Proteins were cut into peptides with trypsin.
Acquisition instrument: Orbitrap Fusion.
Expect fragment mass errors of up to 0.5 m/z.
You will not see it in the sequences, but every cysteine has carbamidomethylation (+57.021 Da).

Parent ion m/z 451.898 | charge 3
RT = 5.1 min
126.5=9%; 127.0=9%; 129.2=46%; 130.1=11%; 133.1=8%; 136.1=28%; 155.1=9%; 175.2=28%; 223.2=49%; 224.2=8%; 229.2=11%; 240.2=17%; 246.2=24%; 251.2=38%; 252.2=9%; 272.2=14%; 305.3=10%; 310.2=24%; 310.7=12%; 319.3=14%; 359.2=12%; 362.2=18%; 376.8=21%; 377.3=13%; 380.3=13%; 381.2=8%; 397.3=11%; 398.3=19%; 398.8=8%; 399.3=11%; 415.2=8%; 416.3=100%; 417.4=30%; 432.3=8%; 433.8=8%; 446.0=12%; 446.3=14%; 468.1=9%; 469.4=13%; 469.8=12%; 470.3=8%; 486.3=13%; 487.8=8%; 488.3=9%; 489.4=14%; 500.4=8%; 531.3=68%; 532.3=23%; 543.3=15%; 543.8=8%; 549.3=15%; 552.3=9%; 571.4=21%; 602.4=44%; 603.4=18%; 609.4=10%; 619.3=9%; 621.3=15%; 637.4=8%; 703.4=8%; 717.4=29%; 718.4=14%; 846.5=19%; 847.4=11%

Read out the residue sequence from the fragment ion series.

At charge 3+, a precursor m/z of 451.898 gives a neutral mass of 1352.672 Da.

For the y series, read from the C-terminus and start from water plus a proton (19.018):
y1 175.2: +156.2 = R
y2 246.2: +71.0 = A
y3 359.2: +113.0 = L/I
y4 416.3: +57.1 = G
y5 531.3: +115.0 = D
y6 602.4: +71.1 = A
y7 717.4: +115.0 = D
y8 846.5: +129.1 = E
Gap between the last y ion and the whole peptide (MH+): 507.2 = unidentified residues

b-ion ladder, read starting at the N-terminus, from a single proton (1.007):
b2 251.2: +250.2 = a gap that could be H + L/I, or S + Y
b3 380.3: +129.1 = E
b5 637.4: +257.1 = a gap that could be A + W, or C(+57.02) + P, or E + K/Q, or R + T

b 380.3 plus y 846.5 differs from the neutral mass plus two protons by 127.9 = K/Q

The steps fix [250.2 Da]E(K/Q)EDADGLAR, where a mass stands for residues that they leave open. Each L may be isoleucine.

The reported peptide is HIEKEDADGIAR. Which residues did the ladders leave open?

250.2 Da is HI, whose residues add up to 250.143.
Calculated mass 1352.668 Da; observed 1352.672 Da.

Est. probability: 99%
Ion assignments:
y1: 175.2
a2: 223.2
y2-NH3: 229.2
y2: 246.2
b2: 251.2
b5++: 319.3
y3: 359.2
b3-H2O: 362.2
b6++: 376.8
b3: 380.3
y4-H2O: 398.3
y4: 416.3
y4 isotope: 417.4
precursor-H2O+++: 446.3
b8++: 469.8
y9++: 487.8
y5: 531.3
y5 isotope: 532.3
y10++: 552.3
y6: 602.4
y6 isotope: 603.4
b5-H2O: 619.3
b5: 637.4
y7: 717.4
y7 isotope: 718.4
y8: 846.5
y8 isotope: 847.4